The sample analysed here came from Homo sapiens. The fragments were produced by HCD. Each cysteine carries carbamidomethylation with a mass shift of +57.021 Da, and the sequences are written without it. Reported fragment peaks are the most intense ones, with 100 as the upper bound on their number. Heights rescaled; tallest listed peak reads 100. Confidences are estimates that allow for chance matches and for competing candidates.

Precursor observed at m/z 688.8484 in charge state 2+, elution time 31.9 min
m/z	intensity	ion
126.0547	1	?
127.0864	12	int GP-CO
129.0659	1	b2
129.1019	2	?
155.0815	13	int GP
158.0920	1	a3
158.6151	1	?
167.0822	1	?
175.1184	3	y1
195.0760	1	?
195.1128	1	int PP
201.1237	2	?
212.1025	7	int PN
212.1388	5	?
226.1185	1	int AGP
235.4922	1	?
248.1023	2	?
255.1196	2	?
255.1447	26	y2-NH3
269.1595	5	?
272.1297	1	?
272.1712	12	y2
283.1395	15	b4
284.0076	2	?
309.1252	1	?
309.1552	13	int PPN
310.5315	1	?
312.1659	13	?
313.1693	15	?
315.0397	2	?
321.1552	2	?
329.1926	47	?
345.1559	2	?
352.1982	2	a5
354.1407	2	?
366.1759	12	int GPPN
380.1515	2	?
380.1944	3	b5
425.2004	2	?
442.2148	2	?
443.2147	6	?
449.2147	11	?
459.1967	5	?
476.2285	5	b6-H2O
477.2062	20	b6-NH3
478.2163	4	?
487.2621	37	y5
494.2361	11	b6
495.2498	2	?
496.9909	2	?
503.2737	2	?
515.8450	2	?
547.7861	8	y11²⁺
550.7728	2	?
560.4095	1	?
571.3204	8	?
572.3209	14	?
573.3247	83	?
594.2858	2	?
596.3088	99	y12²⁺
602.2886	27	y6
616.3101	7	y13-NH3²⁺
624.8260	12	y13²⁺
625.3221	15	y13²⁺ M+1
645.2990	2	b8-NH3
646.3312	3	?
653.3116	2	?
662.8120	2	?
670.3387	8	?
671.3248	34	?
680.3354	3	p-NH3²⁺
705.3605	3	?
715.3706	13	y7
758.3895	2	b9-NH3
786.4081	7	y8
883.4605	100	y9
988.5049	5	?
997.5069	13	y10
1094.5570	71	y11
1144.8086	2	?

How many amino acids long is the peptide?
15 amino acid residues.

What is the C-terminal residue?
Arginine (R).

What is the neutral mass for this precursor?
Result 1375.682 Da; calc: (m/z − 1.00728) × 2.

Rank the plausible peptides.
GAGPPNPAIN[Deamidated]GSAPR
Probability correct: 0.99
Runners-up: n/a

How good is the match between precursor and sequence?
m/z calculated: 688.8495. Resulting error: -1.6 ppm.

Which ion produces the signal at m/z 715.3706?
m/z: 715.3706 | Ion: y7 | Description: the last 7 residues (INGSAPR), charge 1+

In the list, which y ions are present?
y1, y2, y5, y6, y7, y8, y9, y10, y11, y12 and y13.